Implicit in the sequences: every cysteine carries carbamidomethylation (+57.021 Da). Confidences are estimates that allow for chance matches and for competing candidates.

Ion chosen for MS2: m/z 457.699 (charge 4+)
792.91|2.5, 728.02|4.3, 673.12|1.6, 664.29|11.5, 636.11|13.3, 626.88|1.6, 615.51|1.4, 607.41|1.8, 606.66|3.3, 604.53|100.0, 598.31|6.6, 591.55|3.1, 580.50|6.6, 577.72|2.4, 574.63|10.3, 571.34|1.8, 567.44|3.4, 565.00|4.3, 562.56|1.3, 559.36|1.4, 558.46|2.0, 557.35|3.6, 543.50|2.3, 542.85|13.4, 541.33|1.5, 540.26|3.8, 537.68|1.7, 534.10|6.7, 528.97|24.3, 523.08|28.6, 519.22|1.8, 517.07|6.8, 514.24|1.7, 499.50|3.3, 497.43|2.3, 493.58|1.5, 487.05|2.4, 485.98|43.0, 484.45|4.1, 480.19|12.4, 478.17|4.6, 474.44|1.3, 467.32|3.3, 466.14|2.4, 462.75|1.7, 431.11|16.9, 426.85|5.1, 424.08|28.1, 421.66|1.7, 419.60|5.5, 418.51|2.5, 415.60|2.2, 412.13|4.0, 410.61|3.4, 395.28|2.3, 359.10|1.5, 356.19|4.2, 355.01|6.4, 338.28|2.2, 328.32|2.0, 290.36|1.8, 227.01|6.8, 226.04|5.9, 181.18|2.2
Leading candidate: QDEGKGEEREADQEHA
Confidence: confident
Modified residues: none
Explained intensity: 23%
Bond coverage: 3 of 15
Protein: Neuromodulin (GAP43, P06836)
Observed mass: 1826.767 Da
Order taken from the database: Q1-E3, G4-K5, G6-E7, E8-A16
Peak assignments: y13+++ at 485.98, y14-H2O+++ at 523.08, y9++ at 542.85, y11++ at 636.11, b4-H2O at 412.13, b5-H2O at 540.26, b5-H2O iso1 at 541.33

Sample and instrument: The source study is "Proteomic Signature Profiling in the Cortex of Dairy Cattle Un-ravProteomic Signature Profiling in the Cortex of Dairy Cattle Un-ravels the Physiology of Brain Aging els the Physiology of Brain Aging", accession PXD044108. The sample was prepared from Bos taurus. Conditions of this sample: material: brain cortex; health: healthy; treatment: aged (16-24 years). The peptides result from digestion with trypsin. Fragmentation was carried out by CID, with LTQ Orbitrap as the instrument. Low-resolution MS/MS; allow 0.5 m/z on fragment masses.